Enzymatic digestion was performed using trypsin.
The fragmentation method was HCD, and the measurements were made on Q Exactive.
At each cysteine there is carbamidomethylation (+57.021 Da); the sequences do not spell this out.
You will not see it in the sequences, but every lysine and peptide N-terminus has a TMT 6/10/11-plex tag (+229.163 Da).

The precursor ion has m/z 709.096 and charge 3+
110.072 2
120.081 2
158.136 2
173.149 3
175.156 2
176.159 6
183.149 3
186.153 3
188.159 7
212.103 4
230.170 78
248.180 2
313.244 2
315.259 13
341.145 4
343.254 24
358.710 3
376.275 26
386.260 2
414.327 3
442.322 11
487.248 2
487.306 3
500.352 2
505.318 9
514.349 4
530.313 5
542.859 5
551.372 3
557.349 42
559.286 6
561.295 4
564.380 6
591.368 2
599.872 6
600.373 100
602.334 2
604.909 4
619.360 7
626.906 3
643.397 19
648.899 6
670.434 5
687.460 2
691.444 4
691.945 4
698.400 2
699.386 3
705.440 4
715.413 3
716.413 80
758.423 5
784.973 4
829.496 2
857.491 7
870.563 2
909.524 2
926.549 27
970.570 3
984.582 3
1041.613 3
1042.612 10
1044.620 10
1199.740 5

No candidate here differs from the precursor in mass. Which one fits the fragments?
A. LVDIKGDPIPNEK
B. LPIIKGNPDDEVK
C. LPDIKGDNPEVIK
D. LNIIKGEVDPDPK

A fits best.

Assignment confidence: 90%
Explained peaks: [(212.103, "internal-PN"), (230.170, "cleaved tag"), (315.259, "a1"), (341.145, "internal-PNE"), (343.254, "b1"), (358.710, "y4^2"), (376.275, "y1"), (414.327, "a2"), (442.322, "b2"), (487.306, "y2-18"), (505.318, "y2"), (514.349, "b5^2"), (530.313, "internal-KGD"), (542.859, "b6^2"), (557.349, "b3"), (591.368, "b7-18^2"), (600.373, "b7^2"), (602.334, "y3-17"), (619.360, "y3"), (643.397, "internal-DIKG"), (648.899, "b8^2"), (670.434, "b4"), (698.400, "y4-18"), (699.386, "y4-17"), (705.440, "b9^2"), (716.413, "y4"), (784.973, "y10^2"), (829.496, "y5"), (909.524, "y6-17"), (926.549, "y6"), (1199.740, "b7")]